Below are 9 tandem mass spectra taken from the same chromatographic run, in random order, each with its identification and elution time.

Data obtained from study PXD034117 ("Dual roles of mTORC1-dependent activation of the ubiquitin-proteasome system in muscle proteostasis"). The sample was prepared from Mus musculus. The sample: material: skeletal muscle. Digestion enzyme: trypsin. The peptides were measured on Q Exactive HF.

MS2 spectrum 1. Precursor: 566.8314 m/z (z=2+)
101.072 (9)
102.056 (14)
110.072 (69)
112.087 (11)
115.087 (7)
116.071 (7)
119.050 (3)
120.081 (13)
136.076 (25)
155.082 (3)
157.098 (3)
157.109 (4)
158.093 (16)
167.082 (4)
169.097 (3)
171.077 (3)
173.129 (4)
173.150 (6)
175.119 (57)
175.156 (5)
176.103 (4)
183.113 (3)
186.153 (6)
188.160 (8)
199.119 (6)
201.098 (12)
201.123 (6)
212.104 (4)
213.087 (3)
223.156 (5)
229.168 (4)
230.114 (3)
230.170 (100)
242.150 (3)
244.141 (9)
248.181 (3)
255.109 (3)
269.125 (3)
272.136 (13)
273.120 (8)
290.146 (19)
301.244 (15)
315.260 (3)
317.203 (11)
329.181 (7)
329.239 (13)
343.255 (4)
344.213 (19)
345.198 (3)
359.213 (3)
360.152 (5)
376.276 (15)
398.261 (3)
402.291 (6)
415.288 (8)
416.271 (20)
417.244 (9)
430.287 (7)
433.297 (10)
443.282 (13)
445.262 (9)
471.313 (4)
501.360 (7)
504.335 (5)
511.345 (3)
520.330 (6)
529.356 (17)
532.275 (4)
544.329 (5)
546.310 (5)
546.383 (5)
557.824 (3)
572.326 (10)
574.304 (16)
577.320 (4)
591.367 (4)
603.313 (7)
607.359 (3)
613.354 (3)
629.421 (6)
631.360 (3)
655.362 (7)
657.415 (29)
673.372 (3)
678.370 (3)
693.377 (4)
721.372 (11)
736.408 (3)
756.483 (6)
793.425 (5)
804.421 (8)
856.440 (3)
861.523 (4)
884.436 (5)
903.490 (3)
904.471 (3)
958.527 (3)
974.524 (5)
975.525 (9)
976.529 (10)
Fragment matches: 175.119 is y1, 290.146 is y2, 804.421 is y7, 329.239 is b1, 416.271 is b2, 529.356 is b3, 657.415 is b4, 756.483 is b5, 157.109 is y1-18, 158.093 is y1-17, 272.136 is y2-18, 273.120 is y2-17, 360.152 is y3-17, 230.114 is y4-17^2, 398.261 is b2-18, 511.345 is b3-18, 301.244 is a1, 501.360 is a3, 629.421 is a4, 557.824 is p-18^2, 329.181 is int SIQ, 101.072 is Q immonium, 112.087 is R-17 immonium, 230.170 is intact tag
Proposed sequence: (tmt)-VSIQVSDR
ID confidence: 99%
RT (min): 36.6

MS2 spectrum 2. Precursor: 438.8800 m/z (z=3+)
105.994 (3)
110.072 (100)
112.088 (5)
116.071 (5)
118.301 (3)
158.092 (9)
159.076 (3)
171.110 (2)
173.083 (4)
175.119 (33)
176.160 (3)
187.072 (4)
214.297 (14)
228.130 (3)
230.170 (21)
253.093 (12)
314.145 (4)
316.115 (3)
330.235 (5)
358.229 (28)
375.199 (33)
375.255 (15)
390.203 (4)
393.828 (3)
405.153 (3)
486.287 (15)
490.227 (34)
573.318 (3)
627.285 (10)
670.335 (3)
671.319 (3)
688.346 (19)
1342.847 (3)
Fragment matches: 175.119 is y1, 375.199 is y3, 490.227 is y4, 627.285 is y5, 314.145 is y5^2, 358.229 is b1, 486.287 is b2, 573.318 is b3, 688.346 is b4, 158.092 is y1-17, 670.335 is b4-18, 671.319 is b4-17, 330.235 is a1, 159.076 is int DA-28, 187.072 is int DA, 253.093 is int DH, 316.115 is int DAE, 110.072 is H immonium, 112.088 is R-17 immonium, 230.170 is intact tag
Proposed sequence: (tmt)-QQSDHDAER
ID confidence: 99%
RT (min): 11.6

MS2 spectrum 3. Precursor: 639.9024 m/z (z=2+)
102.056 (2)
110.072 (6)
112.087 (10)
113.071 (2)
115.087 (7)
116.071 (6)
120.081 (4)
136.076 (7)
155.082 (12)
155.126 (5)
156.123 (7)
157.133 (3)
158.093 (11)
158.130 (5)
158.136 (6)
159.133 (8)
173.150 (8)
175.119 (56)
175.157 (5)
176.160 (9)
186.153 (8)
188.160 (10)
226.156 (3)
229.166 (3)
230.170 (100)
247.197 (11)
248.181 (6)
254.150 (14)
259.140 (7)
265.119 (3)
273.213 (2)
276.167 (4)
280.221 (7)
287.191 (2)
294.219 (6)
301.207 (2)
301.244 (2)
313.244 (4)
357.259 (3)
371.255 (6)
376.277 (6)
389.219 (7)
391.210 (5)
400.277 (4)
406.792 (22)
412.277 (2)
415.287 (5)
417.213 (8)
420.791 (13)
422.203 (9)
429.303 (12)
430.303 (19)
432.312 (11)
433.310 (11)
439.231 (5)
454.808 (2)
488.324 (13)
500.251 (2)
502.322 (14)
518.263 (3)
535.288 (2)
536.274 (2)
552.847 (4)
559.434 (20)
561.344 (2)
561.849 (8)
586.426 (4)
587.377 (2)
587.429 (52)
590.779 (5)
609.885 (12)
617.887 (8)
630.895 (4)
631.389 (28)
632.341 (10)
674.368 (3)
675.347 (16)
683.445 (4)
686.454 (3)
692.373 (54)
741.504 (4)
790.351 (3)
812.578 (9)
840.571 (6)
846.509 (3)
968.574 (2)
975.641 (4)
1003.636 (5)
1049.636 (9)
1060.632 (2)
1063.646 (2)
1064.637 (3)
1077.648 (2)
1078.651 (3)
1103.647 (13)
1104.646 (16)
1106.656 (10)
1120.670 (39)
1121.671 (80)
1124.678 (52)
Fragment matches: 175.119 is y1, 276.167 is y2, 439.231 is y3, 692.373 is y6, 587.429 is b1, 741.504 is b3, 840.571 is b4, 420.791 is b4^2, 1003.636 is b5, 502.322 is b5^2, 552.847 is b6^2, 158.093 is y1-17, 259.140 is y2-17, 422.203 is y3-17, 674.368 is y6-18, 675.347 is y6-17, 412.277 is b4-17^2, 559.434 is a1, 812.578 is a4, 975.641 is a5, 630.895 is p-18^2, 631.389 is p-17^2, 254.150 is int PGV, 417.213 is int PGVY, 518.263 is int PGVYT, 112.087 is R-17 immonium, 136.076 is Y immonium, 230.170 is intact tag
Proposed sequence: (tmt)-K(tmt)PGVYTR
ID confidence: 90%
RT (min): 25.5

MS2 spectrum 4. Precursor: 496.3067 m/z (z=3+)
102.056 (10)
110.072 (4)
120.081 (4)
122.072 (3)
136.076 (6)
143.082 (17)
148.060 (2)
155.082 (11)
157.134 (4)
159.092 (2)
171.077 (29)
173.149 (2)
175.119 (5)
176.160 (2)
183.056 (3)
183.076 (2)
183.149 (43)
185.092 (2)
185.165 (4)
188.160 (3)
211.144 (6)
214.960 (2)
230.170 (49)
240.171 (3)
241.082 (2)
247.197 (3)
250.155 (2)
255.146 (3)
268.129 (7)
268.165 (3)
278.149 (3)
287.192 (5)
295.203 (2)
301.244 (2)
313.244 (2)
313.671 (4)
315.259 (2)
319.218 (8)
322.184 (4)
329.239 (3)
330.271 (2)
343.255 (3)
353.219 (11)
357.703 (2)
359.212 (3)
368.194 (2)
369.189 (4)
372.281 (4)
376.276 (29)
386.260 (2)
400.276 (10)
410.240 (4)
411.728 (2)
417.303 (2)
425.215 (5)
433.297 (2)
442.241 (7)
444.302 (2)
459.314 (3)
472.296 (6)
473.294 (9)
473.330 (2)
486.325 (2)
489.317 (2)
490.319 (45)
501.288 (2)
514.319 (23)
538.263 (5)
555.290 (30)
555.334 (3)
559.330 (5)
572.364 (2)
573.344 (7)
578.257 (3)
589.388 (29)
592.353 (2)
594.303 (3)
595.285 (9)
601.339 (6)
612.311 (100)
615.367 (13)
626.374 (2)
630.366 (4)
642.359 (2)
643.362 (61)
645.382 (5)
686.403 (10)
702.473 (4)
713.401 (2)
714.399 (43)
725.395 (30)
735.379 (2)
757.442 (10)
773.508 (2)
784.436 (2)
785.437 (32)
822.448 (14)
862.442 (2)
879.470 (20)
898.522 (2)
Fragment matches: 376.276 is y1, 490.319 is y2, 589.388 is y3, 702.473 is y4, 773.508 is y5, 287.192 is b1, 400.276 is b2, 514.319 is b3, 643.362 is b4, 714.399 is b5, 785.437 is b6, 898.522 is b7, 473.294 is y2-17, 572.364 is y3-17, 592.353 is y9-17^2, 372.281 is a2, 486.325 is a3, 615.367 is a4, 686.403 is a5, 757.442 is a6, 102.056 is E immonium, 230.170 is intact tag
Proposed sequence: (tmt)-GLNEAAIVNK(tmt)
ID confidence: 99%
RT (min): 50.2

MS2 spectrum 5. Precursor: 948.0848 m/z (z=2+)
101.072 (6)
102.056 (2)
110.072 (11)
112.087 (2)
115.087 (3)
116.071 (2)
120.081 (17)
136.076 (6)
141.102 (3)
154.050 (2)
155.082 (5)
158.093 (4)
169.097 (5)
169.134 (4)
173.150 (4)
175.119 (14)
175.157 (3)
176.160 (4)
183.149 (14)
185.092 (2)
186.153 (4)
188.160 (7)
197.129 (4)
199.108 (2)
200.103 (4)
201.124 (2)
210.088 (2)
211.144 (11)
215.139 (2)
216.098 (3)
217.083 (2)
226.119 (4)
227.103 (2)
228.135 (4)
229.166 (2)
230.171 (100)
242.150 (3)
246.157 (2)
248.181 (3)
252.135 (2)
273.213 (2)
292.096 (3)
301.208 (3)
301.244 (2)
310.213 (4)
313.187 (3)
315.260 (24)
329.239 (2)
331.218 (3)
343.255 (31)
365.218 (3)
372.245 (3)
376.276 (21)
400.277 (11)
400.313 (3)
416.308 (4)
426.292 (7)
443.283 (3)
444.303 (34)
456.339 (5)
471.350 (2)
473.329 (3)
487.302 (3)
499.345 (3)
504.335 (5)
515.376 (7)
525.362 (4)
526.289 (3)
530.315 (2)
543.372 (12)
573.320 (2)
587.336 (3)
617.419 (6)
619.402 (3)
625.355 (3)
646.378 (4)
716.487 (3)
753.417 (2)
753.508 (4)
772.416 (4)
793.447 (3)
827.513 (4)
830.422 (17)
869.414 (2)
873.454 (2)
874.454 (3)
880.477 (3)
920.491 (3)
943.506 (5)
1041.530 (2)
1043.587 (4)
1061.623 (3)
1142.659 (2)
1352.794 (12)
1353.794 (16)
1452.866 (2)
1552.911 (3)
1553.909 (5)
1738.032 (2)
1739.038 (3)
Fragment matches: 175.119 is y1, 487.302 is y4, 827.513 is y7, 1043.587 is y9, 1142.659 is y10, 1352.794 is y12, 1552.911 is y14, 343.255 is b1, 444.303 is b2, 543.372 is b3, 753.508 is b5, 158.093 is y1-17, 426.292 is b2-18, 525.362 is b3-18, 315.260 is a1, 416.308 is a2, 515.376 is a3, 310.213 is int VPL, 313.187 is int QIA, 526.289 is int PLVSE, 625.355 is int PLVSEV, 101.072 is Q immonium, 102.056 is E immonium, 112.087 is R-17 immonium, 230.171 is intact tag, 1353.794 is y12 isotope, 1553.909 is y14 isotope
Proposed sequence: (tmt)-ITVPLVSEVQIAQLR
ID confidence: 99%
RT (min): 86.5

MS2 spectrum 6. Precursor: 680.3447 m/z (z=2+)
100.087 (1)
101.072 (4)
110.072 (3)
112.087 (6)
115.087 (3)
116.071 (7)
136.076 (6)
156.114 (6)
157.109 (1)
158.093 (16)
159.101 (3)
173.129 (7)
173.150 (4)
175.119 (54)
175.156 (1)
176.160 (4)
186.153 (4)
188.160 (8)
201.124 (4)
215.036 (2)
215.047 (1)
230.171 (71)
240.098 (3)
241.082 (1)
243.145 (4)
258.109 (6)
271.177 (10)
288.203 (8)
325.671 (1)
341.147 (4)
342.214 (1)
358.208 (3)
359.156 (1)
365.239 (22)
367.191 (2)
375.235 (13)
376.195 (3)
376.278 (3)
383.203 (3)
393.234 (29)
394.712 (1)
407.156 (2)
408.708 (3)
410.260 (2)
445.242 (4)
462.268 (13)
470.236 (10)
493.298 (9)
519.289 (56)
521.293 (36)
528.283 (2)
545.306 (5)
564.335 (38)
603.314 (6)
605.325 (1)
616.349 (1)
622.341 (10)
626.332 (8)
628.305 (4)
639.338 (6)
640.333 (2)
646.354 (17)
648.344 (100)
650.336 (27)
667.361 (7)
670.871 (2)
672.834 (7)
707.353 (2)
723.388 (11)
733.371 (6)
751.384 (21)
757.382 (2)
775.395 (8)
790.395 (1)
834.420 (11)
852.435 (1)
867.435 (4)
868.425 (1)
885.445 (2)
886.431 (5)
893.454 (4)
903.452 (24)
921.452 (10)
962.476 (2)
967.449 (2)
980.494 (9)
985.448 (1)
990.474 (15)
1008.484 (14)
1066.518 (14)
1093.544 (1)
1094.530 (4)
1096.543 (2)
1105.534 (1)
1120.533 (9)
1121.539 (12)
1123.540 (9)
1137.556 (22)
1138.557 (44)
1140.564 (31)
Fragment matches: 175.119 is y1, 288.203 is y2, 375.235 is y3, 462.268 is y4, 967.449 is y8, 393.234 is b1, 521.293 is b2, 650.336 is b3, 751.384 is b4, 985.448 is b6, 157.109 is y1-18, 158.093 is y1-17, 271.177 is y2-17, 358.208 is y3-17, 445.242 is y4-17, 545.306 is y5-64, 646.354 is y6-64, 775.395 is y7-64, 903.452 is y8-64, 733.371 is b4-18, 834.420 is b5-64, 921.452 is b6-64, 1008.484 is b7-64, 365.239 is a1, 493.298 is a2, 622.341 is a3, 723.388 is a4, 648.344 is p-64^2, 341.147 is int QET-18, 359.156 is int QET, 101.072 is Q immonium, 112.087 is R-17 immonium, 136.076 is Y immonium, 230.171 is intact tag
Proposed sequence: (tmt)-YQETM(ox)SSIR
ID confidence: 99%
RT (min): 26.3

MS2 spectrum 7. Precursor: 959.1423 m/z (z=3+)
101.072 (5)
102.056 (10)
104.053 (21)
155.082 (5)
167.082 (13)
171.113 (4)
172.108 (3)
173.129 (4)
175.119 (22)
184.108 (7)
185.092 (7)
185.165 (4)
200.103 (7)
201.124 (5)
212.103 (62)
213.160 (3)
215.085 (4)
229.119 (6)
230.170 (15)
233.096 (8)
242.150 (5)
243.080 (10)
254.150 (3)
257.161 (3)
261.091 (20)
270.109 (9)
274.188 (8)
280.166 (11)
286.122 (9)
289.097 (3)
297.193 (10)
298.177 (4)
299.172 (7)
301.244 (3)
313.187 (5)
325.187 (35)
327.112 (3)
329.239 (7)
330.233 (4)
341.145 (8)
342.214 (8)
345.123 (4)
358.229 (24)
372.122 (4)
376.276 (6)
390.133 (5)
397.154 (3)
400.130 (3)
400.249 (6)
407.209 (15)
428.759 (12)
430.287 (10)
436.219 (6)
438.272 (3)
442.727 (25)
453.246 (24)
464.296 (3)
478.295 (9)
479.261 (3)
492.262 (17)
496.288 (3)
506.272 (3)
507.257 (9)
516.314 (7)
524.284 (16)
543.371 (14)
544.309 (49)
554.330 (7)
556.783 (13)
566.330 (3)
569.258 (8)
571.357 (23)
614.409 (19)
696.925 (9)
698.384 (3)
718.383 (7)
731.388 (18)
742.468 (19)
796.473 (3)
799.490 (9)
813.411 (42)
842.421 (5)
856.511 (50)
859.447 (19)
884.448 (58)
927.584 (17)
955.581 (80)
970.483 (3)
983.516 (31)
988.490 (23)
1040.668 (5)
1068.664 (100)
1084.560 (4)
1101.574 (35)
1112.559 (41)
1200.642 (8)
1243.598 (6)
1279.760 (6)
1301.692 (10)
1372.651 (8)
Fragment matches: 175.119 is y1, 274.188 is y2, 571.357 is y5, 731.388 is y6, 859.447 is y7, 988.490 is y8, 1101.574 is y9, 1200.642 is y10, 1301.692 is y11, 358.229 is b1, 544.309 is b2, 698.384 is b4, 813.411 is b5, 884.448 is b6, 983.516 is b7, 1112.559 is b8, 1243.598 is b9, 1372.651 is b10, 257.161 is y2-17, 554.330 is y5-17, 842.421 is y7-17, 970.483 is y8-18, 330.233 is a1, 516.314 is a2, 1084.560 is a8, 270.109 is int PGD, 280.166 is int PSI-18, 298.177 is int PSI, 327.112 is int C(cam)PS-18, 341.145 is int PGDA, 345.123 is int C(cam)PS, 372.122 is int EME-18, 390.133 is int EME, 569.258 is int PGDAVE, 101.072 is Q immonium, 102.056 is E immonium, 104.053 is M immonium, 230.170 is intact tag
Proposed sequence: (tmt)-QWPGDAVEMEMATVLEQC(cam)PSIVR
ID confidence: 99%
RT (min): 92.9

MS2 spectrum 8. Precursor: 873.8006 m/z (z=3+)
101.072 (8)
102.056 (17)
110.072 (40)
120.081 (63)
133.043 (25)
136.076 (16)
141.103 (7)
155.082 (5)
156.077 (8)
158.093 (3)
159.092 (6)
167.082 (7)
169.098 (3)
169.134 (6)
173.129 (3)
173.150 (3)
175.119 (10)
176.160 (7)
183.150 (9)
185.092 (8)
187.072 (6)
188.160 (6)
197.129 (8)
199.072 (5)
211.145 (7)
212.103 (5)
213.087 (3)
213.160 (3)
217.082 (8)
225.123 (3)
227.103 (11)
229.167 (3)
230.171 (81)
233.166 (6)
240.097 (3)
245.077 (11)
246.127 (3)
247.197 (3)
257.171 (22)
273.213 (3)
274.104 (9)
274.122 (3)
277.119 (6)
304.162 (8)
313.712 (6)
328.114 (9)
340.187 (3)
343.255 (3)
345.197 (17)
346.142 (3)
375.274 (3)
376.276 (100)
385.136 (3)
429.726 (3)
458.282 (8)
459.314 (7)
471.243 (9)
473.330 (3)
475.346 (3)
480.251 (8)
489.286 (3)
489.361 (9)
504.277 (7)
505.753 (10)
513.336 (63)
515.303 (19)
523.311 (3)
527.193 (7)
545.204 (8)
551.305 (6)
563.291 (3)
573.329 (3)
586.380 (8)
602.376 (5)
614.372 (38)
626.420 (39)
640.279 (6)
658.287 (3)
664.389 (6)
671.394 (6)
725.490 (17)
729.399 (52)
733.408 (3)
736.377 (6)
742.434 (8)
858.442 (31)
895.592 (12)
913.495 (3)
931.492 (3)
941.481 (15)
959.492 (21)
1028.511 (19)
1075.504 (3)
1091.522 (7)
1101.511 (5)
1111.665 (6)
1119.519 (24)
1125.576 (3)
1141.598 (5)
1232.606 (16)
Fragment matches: 376.276 is y1, 513.336 is y2, 257.171 is y2^2, 626.420 is y3, 313.712 is y3^2, 725.490 is y4, 895.592 is y6, 1111.665 is y8, 345.197 is b1, 458.282 is b2, 515.303 is b3, 614.372 is b4, 729.399 is b5, 858.442 is b6, 959.492 is b7, 1119.519 is b8, 1232.606 is b9, 941.481 is b7-18, 1101.511 is b8-18, 586.380 is a4, 931.492 is a7, 1091.522 is a8, 187.072 is int EG, 199.072 is int ES-18, 213.160 is int LV, 217.082 is int ES, 245.077 is int DE, 246.127 is int C(cam)L-28, 274.104 is int SEG, 274.122 is int C(cam)L, 277.119 is int FE, 102.056 is E immonium, 110.072 is H immonium, 120.081 is F immonium, 133.043 is C(cam) immonium, 230.171 is intact tag
Proposed sequence: (tmt)-DLGVDETC(cam)LFESEGLVLHK(tmt)
ID confidence: 99%
RT (min): 82.9

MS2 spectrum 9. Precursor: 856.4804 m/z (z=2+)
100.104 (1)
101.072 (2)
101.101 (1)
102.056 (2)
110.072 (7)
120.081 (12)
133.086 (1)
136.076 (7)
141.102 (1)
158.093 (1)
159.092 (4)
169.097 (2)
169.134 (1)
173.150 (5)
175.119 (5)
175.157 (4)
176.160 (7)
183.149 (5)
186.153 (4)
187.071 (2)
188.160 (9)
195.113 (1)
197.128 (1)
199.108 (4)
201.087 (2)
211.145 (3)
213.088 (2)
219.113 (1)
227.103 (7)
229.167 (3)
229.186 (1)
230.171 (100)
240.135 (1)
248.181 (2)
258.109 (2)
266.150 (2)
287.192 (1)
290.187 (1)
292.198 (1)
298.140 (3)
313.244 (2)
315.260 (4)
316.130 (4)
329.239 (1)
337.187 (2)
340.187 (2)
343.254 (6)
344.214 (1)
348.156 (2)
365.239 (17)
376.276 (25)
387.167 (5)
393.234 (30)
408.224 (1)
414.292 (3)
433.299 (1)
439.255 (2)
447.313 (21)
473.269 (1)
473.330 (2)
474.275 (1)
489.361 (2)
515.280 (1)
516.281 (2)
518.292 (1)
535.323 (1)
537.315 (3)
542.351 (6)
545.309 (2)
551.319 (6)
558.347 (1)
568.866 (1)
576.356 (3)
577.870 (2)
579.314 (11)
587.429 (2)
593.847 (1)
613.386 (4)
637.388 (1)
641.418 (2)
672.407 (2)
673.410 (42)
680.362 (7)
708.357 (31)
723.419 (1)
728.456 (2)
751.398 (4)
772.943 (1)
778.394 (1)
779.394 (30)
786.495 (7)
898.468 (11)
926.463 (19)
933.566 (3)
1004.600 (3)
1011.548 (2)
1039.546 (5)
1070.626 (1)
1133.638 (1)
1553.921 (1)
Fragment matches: 376.276 is y1, 447.313 is y2, 576.356 is y3, 673.410 is y4, 786.495 is y5, 933.566 is y6, 1004.600 is y7, 1133.638 is y8, 393.234 is b1, 579.314 is b2, 708.357 is b3, 779.394 is b4, 926.463 is b5, 1039.546 is b6, 558.347 is y3-18, 365.239 is a1, 551.319 is a2, 680.362 is a3, 751.398 is a4, 898.468 is a5, 1011.548 is a6, 183.149 is int LP-28, 199.108 is int PE-28, 201.087 is int EA, 211.145 is int LP, 219.113 is int AF, 227.103 is int PE, 298.140 is int PEA, 316.130 is int WE, 340.187 is int LPE, 348.156 is int EAF, 387.167 is int WEA, 102.056 is E immonium, 120.081 is F immonium, 136.076 is Y immonium, 159.092 is W immonium, 230.171 is intact tag
Proposed sequence: (tmt)-YWEAFLPEAK(tmt)
ID confidence: 99%
RT (min): 80.8